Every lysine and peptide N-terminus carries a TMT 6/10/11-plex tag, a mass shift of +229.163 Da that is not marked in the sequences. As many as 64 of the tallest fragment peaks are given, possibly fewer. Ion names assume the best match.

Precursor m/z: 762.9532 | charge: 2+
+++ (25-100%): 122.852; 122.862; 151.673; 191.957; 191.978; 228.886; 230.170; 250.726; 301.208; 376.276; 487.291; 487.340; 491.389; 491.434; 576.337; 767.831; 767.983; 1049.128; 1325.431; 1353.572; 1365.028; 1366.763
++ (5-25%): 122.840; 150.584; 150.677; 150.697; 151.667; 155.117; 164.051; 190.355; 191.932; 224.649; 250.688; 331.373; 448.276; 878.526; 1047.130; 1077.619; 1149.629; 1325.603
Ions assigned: y1 +K = 376.276, y6 = 878.526, y8 +QA = 1077.619, b1 +A = 301.208, b2 +F = 448.276, b3 +Q = 576.337, b9 = 1149.629, cleaved tag = 230.170
Proposed peptides: {"AFQAGFNAIK": 0.95}
Calculated monoisotopic mass: 1523.8866 Da; Mass error: +3.4 ppm; Intensity explained: 20%; Cleavages seen: 5 of 9; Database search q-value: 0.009; Precursor neutral mass: 1523.892 Da; Order not shown by the fragments: G5-I9

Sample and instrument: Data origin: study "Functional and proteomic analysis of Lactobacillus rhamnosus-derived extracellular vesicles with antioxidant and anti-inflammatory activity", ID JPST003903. The material is from Lacticaseibacillus rhamnosus. The sample: strain: BS-Pro-8 (KCTC 15876BP); material: bacterial vesicles (extracellular vesicles and cell-derived vesicles, pooled); method: TMT 6-plex, nano-LC C18, Orbitrap Exploris 480; tmt channels: extracellular vesicles and cell-derived vesicles. Enzyme used for proteolysis: trypsin. The spectra were recorded with HCD fragmentation.